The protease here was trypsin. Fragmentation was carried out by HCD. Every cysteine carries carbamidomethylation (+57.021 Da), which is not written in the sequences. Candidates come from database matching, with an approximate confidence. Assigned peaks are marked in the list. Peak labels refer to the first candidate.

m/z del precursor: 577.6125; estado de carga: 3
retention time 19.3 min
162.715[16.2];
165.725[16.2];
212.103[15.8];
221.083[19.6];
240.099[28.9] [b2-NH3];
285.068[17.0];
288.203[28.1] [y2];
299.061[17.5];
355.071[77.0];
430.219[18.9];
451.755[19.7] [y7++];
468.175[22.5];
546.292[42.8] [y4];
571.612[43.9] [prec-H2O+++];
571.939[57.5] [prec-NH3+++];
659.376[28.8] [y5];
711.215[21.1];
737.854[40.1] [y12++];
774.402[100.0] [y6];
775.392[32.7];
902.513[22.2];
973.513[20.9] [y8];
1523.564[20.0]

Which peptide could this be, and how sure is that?
QQEEENAKDIEEIR, confident, 99%

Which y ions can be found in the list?
y2, y4, y5, y6, y7, y8 and y12.

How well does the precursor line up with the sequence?
That is an error of +2.2 ppm, since the calculated m/z is 577.6112.

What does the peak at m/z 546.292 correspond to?
Identity of m/z 546.292: y4 - the last 4 residues (EEIR), charge 1+.

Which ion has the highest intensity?
m/z 774.402 is identified as y6, representing the last 6 residues (DIEEIR), charge 1+.